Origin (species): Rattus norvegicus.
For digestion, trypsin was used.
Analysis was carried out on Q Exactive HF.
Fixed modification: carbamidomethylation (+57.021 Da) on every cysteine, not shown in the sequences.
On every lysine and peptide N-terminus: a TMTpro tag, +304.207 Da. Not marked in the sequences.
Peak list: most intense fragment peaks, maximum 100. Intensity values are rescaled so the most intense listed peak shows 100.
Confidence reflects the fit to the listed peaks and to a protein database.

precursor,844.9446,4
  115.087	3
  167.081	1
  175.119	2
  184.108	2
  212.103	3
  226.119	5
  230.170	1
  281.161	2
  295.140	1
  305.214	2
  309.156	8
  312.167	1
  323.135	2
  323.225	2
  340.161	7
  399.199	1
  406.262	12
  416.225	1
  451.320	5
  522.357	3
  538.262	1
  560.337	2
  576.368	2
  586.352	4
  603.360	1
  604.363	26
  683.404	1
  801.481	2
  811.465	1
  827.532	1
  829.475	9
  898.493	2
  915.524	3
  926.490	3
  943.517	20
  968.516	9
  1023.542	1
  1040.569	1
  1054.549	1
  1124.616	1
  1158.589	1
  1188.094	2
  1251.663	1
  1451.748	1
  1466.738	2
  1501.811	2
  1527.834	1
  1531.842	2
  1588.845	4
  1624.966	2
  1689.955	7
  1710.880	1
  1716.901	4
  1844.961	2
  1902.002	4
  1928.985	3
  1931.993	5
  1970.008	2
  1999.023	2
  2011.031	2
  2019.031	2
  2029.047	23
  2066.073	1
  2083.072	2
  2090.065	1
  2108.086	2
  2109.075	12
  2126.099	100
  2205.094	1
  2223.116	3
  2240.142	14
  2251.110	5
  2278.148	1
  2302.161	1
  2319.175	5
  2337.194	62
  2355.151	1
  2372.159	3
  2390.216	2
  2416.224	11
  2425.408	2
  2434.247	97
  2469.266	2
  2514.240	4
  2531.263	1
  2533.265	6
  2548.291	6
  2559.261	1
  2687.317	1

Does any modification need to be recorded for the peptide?
No modification to report.

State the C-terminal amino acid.
R (arginine).

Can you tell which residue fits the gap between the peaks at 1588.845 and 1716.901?
The two peaks differ by 128.056; this matches glutamine (Q), residue mass 128.059.

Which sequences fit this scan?
TPTPQNPPNPPSQQSTLYRPPSSLAPGSR 0.99

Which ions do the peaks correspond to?
175.119 (y1 +R), 416.225 (y4 +PGS), 968.516 (y10), 1124.616 (y11 +R), 1501.811 (y14 +TLY), 1588.845 (y15 +S), 1716.901 (y16 +Q), 1844.961 (y17 +Q), 1931.993 (y18 +S), 2029.047 (y19 +P), 2126.099 (y20 +P), 2240.142 (y21 +N), 2337.194 (y22 +P), 2434.247 (y23 +P), 2548.291 (y24 +N), 406.262 (b1 +T), 604.363 (b3 +PT), 829.475 (b5 +PQ), 943.517 (b6 +N), 1040.569 (b7 +P), 1251.663 (b9 +PN), 399.199 (y4-NH3), 2011.031 (y19-H2O), 2108.086 (y20-H2O), 2109.075 (y20-NH3), 1054.549 (y20-H2O++), 2223.116 (y21-NH3), 2319.175 (y22-H2O), 2416.224 (y23-H2O), 2531.263 (y24-NH3), 586.352 (b3-H2O), 683.404 (b4-H2O), 811.465 (b5-H2O), 926.490 (b6-NH3), 1023.542 (b7-NH3), 576.368 (a3), 801.481 (a5), 915.524 (a6), 184.108 (int. NP-CO), 212.103 (int. NP), 226.119 (int. PQ), 309.156 (int. NPP), 340.161 (int. PQN), 538.262 (int. PTPQN), 305.214 (whole tag)

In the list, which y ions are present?
y1, y4, y10, y11, y14, y15, y16, y17, y18, y19, y20, y21, y22, y23 and y24.

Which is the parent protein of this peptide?
Sidekick cell adhesion molecule 2 (Sdk2, A0A0G2K999), residues 2137 to 2165.

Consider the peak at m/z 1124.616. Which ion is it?
The signal at m/z 1124.616 is annotated y11: the last 11 residues (RPPSSLAPGSR), charge 1+.

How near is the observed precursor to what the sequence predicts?
The calculated value is m/z 844.9447, and the resulting error is -0.1 ppm.